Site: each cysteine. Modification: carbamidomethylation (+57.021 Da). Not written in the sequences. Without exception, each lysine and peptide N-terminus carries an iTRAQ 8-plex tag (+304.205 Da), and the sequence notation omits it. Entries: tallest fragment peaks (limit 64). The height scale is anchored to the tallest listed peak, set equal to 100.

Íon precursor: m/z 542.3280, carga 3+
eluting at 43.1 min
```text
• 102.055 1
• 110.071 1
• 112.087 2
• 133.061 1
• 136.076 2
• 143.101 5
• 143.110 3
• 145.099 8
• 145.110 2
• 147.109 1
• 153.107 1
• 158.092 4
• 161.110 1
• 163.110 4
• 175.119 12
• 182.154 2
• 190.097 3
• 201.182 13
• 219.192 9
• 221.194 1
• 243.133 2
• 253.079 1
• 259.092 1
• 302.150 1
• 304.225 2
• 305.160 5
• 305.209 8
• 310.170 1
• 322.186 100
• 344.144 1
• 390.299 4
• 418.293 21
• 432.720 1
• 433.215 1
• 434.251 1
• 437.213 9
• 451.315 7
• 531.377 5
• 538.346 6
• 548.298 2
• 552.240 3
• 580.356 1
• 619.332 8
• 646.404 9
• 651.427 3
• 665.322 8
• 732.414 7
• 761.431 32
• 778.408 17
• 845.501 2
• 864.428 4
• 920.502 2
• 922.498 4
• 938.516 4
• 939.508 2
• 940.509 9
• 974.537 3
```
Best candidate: ENALLELSK [90%]
Mass error: -2.2 ppm
Intensity explained: 13%
Bond coverage: 8 of 8
Protein's organism: Penaeus vannamei
Observed mass: 1623.962 Da
Order not shown by the fragments: none
Peak identities:
```text
• 102.055 1 E immonium
• 110.071 1 unassigned
• 112.087 2 unassigned
• 133.061 1 unassigned
• 136.076 2 unassigned
• 143.101 5 unassigned
• 143.110 3 unassigned
• 145.099 8 unassigned
• 145.110 2 unassigned
• 147.109 1 unassigned
• 153.107 1 unassigned
• 158.092 4 unassigned
• 161.110 1 unassigned
• 163.110 4 unassigned
• 175.119 12 unassigned
• 182.154 2 unassigned
• 190.097 3 unassigned
• 201.182 13 unassigned
• 219.192 9 unassigned
• 221.194 1 unassigned
• 243.133 2 unassigned
• 253.079 1 unassigned
• 259.092 1 unassigned
• 302.150 1 unassigned
• 304.225 2 unassigned
• 305.160 5 unassigned
• 305.209 8 whole tag
• 310.170 1 unassigned
• 322.186 100 unassigned
• 344.144 1 unassigned
• 390.299 4 unassigned
• 418.293 21 unassigned
• 432.720 1 unassigned
• 433.215 1 unassigned
• 434.251 1 b1
• 437.213 9 unassigned
• 451.315 7 y1
• 531.377 5 unassigned
• 538.346 6 y2
• 548.298 2 b2
• 552.240 3 unassigned
• 580.356 1 unassigned
• 619.332 8 b3
• 646.404 9 unassigned
• 651.427 3 y3
• 665.322 8 unassigned
• 732.414 7 b4
• 761.431 32 unassigned
• 778.408 17 unassigned
• 845.501 2 b5
• 864.428 4 unassigned
• 920.502 2 unassigned
• 922.498 4 unassigned
• 938.516 4 unassigned
• 939.508 2 unassigned
• 940.509 9 unassigned
• 974.537 3 b6
```

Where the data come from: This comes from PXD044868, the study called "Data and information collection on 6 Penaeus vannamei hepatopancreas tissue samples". The sample derives from Penaeus vannamei. Sample details: material: hepatopancreas; treatment: white spot syndrome virus infection; time: 12 h post infection. Proteolytic enzyme: trypsin. For these measurements the instrument was Q Exactive HF.